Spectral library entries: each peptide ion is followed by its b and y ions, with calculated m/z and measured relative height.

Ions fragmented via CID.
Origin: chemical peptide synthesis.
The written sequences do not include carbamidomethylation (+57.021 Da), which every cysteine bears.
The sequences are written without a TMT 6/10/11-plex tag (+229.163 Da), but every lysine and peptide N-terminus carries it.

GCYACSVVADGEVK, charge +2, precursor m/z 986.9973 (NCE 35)
287.192;1 = b1
376.276;17 = y1
447.222;5 = b2
475.344;18 = y2
604.387;2 = y3
610.286;9 = b3
661.408;100 = y4
681.323;11 = b4
682.358;3 = y11(2+)
776.435;14 = y5
841.353;14 = b5
843.905;1 = y13(2+)
847.472;25 = y6
928.385;11 = b6
946.541;22 = y7
1027.454;22 = b7
1045.609;6 = y8
1126.522;26 = b8
1132.641;10 = y9
1197.559;11 = b9
1292.672;10 = y10
1312.586;79 = b10
1363.709;8 = y11
1369.608;2 = b11
1498.650;13 = b12
1526.772;3 = y12
1597.719;12 = b13
1686.803;1 = y13

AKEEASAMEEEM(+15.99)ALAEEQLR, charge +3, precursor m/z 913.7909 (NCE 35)
273.156;1 = y4(2+)
288.203;6 = y2
301.207;1 = b1
329.736;1 = b2(2+)
394.258;10 = b3(2+)
416.262;12 = y3
458.779;29 = b4(2+)
494.297;8 = b5(2+)
537.813;12 = b6(2+)
538.774;9 = y9(2+)
545.304;34 = y4
573.332;50 = b7(2+)
603.295;3 = y10(2+)
638.852;30 = b8(2+)
658.465;3 = b2
674.347;51 = y5
703.374;61 = b9(2+)
732.338;4 = y12(2+)
745.384;100 = y6
767.895;76 = b10(2+)
787.508;10 = b3
797.858;3 = y13(2+)
832.416;98 = b11(2+)
833.377;8 = y14(2+)
858.468;48 = y7
876.893;10 = y15(2+)
905.934;33 = b12(2+)
916.550;2 = b4
929.505;46 = y8
941.452;80 = b13(2+)
987.588;11 = b5
997.994;94 = b14(2+)
1033.513;58 = b15(2+)
1041.454;1 = y18(2+)
1074.620;7 = b6
1076.541;21 = y9
1098.034;45 = b16(2+)
1145.657;6 = b7
1162.556;18 = b17(2+)
1205.583;17 = y10
1220.083;4 = y19(2+)
1226.585;26 = b18(2+)
1276.697;10 = b8
1283.127;15 = b19(2+)
1334.626;15 = y11
1405.740;7 = b9
1463.668;13 = y12
1534.782;6 = b10
1594.709;5 = y13
1663.825;1 = b11
1665.746;2 = y14
1752.778;1 = y15
1823.815;1 = y16

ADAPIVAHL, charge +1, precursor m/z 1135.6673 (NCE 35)
340.198;1 = y3
416.234;21 = b2
439.266;2 = y4
487.271;17 = b3
584.324;9 = b4
649.403;15 = y6
697.408;39 = b5
720.440;39 = y7
796.477;74 = b6
835.467;7 = y8
867.514;100 = b7
1004.573;66 = b8

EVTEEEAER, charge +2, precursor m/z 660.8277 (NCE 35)
252.624;3 = y4(2+)
304.162;3 = y2
359.213;56 = b1
375.199;66 = y3
458.281;37 = b2
504.241;63 = y4
559.329;30 = b3
633.284;58 = y5
688.371;70 = b4
762.326;11 = y6
817.414;90 = b5
863.374;41 = y7
946.457;100 = b6
962.443;53 = y8
1017.494;44 = b7
1146.536;69 = b8

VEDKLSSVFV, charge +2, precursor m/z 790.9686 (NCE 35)
265.155;1 = y2
329.239;4 = b1
458.281;7 = b2
522.329;11 = b5(2+)
565.845;17 = b6(2+)
573.308;44 = b3
609.361;64 = b7(2+)
626.853;3 = y9(2+)
651.371;1 = y6
658.895;100 = b8(2+)
732.429;61 = b9(2+)
930.566;2 = b4
1008.629;34 = y7
1043.650;3 = b5
1123.656;6 = y8
1130.682;2 = b6
1217.714;1 = b7
1252.699;6 = y9
1316.783;2 = b8

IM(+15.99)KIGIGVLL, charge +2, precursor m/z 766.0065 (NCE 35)
245.186;2 = y2
343.254;4 = b1
344.254;2 = y3
490.290;8 = b2
514.360;1 = y5
521.365;17 = y8(2+)
565.872;6 = b6(2+)
571.381;10 = y6
594.383;5 = b7(2+)
594.883;7 = y9(2+)
643.917;67 = b8(2+)
684.465;2 = y7
700.459;100 = b9(2+)
960.632;5 = b4
1041.723;6 = y8
1130.737;2 = b6
1187.759;4 = b7
1188.759;4 = y9
1286.827;3 = b8

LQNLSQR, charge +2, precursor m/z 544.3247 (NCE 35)
175.119;34 = y1
252.150;5 = y4(2+)
303.178;10 = y2
343.254;46 = b1
373.201;15 = y6(2+)
390.210;22 = y3
471.313;46 = b2
503.294;20 = y4
585.356;95 = b3
617.337;34 = y5
698.440;100 = b4
745.395;76 = y6
785.472;68 = b5
913.530;63 = b6

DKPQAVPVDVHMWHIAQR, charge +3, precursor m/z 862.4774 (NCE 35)
345.197;20 = b1
374.215;5 = y3
464.287;10 = b4(2+)
487.299;8 = y4
499.805;20 = b5(2+)
539.772;2 = y8(2+)
549.340;27 = b6(2+)
589.306;10 = y9(2+)
597.866;2 = b7(2+)
624.358;10 = y5
646.819;2 = y10(2+)
647.400;8 = b8(2+)
696.354;5 = y11(2+)
702.455;10 = b2
704.914;27 = b9(2+)
744.880;18 = y12(2+)
754.448;15 = b10(2+)
794.414;12 = y13(2+)
799.508;10 = b3
810.437;38 = y6
822.977;22 = b11(2+)
829.933;100 = y14(2+)
888.498;15 = b12(2+)
893.962;2 = y15(2+)
927.566;5 = b4
941.477;15 = y7
942.489;12 = y16(2+)
981.537;8 = b13(2+)
998.604;8 = b5
1050.067;5 = b14(2+)
1078.536;15 = y8
1097.672;25 = b6
1106.609;5 = b15(2+)
1121.117;15 = y17(2+)
1142.127;5 = b16(2+)
1177.605;12 = y9
1194.725;2 = b7
1206.156;25 = b17(2+)
1292.632;2 = y10
1293.793;2 = b8
1408.820;5 = b9
1488.753;18 = y12

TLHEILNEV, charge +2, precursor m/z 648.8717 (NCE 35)
355.705;7 = b4(2+)
361.172;3 = y3
412.247;11 = b5(2+)
444.302;1 = b2
468.789;12 = b6(2+)
474.256;3 = y4
483.766;1 = y8(2+)
525.811;29 = b7(2+)
581.361;7 = b3
587.340;2 = y5
590.332;100 = b8(2+)
710.403;6 = b4
823.488;14 = b5
936.572;14 = b6
1050.615;2 = b7

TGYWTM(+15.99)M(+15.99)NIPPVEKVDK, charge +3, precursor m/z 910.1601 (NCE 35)
376.276;21 = y1
685.426;100 = y8(2+)
737.382;11 = b4
838.430;11 = b5
872.508;5 = y11(2+)
1177.102;26 = b16(2+)
1246.543;5 = b8
1272.793;5 = y7
1359.627;21 = b9
1369.846;32 = y8